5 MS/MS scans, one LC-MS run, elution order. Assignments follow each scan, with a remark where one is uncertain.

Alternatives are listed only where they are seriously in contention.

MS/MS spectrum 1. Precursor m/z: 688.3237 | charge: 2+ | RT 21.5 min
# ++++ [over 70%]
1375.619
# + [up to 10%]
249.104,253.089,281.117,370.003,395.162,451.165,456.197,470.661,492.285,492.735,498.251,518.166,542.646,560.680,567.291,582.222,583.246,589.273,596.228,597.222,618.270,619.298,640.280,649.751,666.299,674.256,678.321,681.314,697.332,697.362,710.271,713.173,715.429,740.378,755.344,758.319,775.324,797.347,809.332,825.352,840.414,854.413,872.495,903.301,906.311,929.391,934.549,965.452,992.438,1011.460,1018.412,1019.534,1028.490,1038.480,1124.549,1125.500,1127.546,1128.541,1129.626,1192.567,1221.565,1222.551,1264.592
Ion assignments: 249.104: y2, 678.321: y7, 755.344: b9, 929.391: b11, 1028.490: b12, 1127.546: b13, 582.222: b7-NH3, 825.352: b10-NH3, 1011.460: b12-NH3
Top hit: QGGQGNGVGSSVVTE
Conf.: 0.45
Runners-up: something else 0.55

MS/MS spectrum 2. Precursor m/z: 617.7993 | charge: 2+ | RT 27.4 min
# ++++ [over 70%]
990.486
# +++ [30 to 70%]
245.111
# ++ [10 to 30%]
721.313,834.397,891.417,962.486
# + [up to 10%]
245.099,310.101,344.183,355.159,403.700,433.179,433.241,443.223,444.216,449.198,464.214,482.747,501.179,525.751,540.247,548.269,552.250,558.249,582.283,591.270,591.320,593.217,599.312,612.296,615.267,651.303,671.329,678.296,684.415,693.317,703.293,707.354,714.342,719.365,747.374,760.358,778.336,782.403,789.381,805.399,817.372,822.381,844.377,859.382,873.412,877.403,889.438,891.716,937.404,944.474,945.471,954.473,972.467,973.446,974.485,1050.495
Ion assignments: 245.111: y2, 344.183: y3, 443.223: b4, 558.249: b5, 721.313: b6, 834.397: b7, 891.417: b8, 990.486: b9, 355.159: b3-NH3, 817.372: b7-NH3, 873.412: b8-H2O, 972.467: b9-H2O, 693.317: a6, 962.486: a9, 433.241: int. YIGV, 449.198: int. DYIG
Top hit: KDQADYIGVPE
Conf.: 0.99
Modified residues: none; Error: -3.0 ppm; Cleavages seen: 6 of 10; Peptide ends: one end was not made by the enzyme; Order not shown by the fragments: K1-A4, P10-E11

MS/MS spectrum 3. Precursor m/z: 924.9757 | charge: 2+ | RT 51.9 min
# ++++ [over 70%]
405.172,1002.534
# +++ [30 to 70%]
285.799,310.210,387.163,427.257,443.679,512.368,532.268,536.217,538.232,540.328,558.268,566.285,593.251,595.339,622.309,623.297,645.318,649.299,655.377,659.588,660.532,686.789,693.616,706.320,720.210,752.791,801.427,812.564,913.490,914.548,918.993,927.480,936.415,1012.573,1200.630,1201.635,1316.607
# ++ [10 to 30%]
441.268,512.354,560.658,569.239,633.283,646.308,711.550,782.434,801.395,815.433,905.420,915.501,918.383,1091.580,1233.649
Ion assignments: 913.490: y9, 1012.573: y10, 1200.630: y12, 405.172: b3, 536.217: b4, 649.299: b5, 706.320: b6, 936.415: b8, 387.163: b3-H2O, 310.210: int. VLP, 1201.635: y12 iso1
Top hit: FEQMLGMVLPSEAVAAR
Conf.: 0.75
Runners-up: something else 0.25

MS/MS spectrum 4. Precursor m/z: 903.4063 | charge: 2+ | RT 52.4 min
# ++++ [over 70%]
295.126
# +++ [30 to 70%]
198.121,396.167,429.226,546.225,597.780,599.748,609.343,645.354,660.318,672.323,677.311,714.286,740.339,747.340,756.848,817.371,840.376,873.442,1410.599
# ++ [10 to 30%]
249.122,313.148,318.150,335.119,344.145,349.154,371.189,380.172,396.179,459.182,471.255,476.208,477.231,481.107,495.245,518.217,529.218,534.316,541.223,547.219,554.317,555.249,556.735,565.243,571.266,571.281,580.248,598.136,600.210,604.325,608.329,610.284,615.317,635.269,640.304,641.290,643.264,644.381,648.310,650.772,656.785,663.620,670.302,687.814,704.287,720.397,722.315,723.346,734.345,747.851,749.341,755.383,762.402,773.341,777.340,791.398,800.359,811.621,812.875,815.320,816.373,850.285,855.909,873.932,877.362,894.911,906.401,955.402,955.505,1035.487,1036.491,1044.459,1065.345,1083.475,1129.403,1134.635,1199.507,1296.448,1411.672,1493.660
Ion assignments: 295.126: y2, 396.179: y3, 495.245: y4, 608.329: y5, 723.346: y6, 677.311: b6, 840.376: b7, 955.402: b8, 1083.475: b9, 477.231: y4-H2O, 459.182: b4-H2O, 546.225: b5-H2O, 1493.660: b13-H2O, 894.911: prec-NH3++
Top hit: ESPYSLYDQDLVTFE
Conf.: 0.99
Modified residues: none; Error: -3.5 ppm; Cleavages seen: 8 of 14; Peptide ends: one end was not made by the enzyme; Order not shown by the fragments: E1-L6, F14-E15

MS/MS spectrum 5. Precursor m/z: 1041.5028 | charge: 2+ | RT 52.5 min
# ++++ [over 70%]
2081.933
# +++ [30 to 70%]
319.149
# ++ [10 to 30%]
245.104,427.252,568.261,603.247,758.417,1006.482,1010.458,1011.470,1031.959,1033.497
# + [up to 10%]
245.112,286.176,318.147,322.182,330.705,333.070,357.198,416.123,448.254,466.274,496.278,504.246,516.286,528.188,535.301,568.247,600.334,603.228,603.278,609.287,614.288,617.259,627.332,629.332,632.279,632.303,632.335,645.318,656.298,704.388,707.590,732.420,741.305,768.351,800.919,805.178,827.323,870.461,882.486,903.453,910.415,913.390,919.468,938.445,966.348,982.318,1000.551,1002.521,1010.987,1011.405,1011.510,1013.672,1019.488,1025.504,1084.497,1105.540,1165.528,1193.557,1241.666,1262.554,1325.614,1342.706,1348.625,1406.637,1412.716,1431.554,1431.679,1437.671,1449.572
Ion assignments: 245.112: y2, 603.247: y5, 910.415: y8, 1011.470: y9, 1437.671: y13, 427.252: b4, 645.318: b6, 758.417: b7, 1342.706: b13, 919.468: b17++, 496.278: b5-H2O
Top hit: DLVVSMLNQATGLHC[+57.0215]PTPE
Conf.: 0.80
Runners-up: something else 0.20

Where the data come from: The specimen is from Caulobacter vibrioides NA1000. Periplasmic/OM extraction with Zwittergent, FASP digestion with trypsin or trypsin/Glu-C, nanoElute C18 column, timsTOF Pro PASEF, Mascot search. The sample: strain: NA1000; medium: PYE. Protease: trypsin. The spectra were recorded on timsTOF Pro.